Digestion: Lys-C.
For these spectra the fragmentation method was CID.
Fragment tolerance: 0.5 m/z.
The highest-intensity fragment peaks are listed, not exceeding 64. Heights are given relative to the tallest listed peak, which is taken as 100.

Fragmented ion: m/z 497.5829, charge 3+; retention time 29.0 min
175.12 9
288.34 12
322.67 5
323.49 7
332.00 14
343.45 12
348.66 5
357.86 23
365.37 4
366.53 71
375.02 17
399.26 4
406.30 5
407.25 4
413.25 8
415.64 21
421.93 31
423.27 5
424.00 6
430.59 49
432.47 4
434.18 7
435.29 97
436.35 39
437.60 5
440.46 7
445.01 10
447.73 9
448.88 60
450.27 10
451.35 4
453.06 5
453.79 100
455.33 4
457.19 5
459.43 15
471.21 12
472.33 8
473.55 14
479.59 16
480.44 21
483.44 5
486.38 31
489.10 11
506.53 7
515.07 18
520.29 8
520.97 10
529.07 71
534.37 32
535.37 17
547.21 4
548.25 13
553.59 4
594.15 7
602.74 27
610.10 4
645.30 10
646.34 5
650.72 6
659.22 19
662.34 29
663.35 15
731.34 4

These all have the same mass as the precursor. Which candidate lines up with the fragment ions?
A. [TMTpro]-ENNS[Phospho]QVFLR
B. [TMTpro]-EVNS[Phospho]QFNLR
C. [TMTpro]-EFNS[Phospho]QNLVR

A fits best. Matched b and y ions per candidate: 11 for A, 5 for B and 4 for C.

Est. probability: 0.99
Fragment matches:
| m/z | ion |
|---|---|
| 175.12 | y1 |
| 288.34 | y2 |
| 366.53 | b4-H3PO4^2 or y6-H3PO4^2 |
| 415.64 | b4^2 or y6^2 |
| 423.27 | y7-H3PO4^2 |
| 434.18 | b1 |
| 435.29 | y3 |
| 436.35 | y3 13C |
| 520.29 | a2 or y8-H2O^2 |
| 529.07 | b6^2 or y8^2 |
| 534.37 | y4 |
| 548.25 | b2 |
| 602.74 | b7^2 |
| 645.30 | b3-NH3 |
| 646.34 | b3-NH3 13C |
| 662.34 | b3 or y5 |